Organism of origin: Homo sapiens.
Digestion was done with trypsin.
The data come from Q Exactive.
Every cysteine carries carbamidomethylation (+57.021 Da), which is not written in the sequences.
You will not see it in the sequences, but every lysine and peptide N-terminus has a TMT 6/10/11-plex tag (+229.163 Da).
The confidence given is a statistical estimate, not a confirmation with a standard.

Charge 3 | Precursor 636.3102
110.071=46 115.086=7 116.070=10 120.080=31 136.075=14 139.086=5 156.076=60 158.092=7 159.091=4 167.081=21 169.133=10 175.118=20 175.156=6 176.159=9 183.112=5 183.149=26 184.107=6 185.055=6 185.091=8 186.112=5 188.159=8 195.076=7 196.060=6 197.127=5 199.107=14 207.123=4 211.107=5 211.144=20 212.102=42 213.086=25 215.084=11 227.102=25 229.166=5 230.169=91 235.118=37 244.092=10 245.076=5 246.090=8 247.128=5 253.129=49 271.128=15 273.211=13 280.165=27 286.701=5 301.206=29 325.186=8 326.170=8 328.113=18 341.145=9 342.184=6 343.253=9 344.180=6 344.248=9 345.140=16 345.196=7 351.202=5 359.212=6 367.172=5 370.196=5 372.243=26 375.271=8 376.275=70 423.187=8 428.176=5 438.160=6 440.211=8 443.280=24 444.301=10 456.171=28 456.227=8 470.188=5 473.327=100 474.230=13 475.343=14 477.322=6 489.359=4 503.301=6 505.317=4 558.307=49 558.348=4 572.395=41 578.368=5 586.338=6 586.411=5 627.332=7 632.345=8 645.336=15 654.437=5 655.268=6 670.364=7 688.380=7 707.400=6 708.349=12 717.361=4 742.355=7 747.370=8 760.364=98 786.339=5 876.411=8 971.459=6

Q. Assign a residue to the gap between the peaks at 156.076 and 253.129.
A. That is a gap of 97.053, so it matches proline (P) (residue mass 97.053).

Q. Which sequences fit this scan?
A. AAADSDPNLDPLMNPH
Match confidence: 0.99
Not ruled out: none

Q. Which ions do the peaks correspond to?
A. 110.07 imm H, 156.08 y1, 230.17 tag ion, 235.12 y2-H2O, 253.13 y2, 273.21 a1, 301.21 b1, 325.19 PNL internal, 326.17 LDP internal, 342.18 PLM internal, 344.25 a2, 345.14 AADS internal, 367.17 y3, 372.24 b2, 440.21 DPNL internal, 443.28 b3, 456.23 PLMN internal, 558.31 b4, 627.33 b5-H2O, 645.34 b5, 708.35 y6, 742.36 b6-H2O, 760.36 b6, 971.46 b8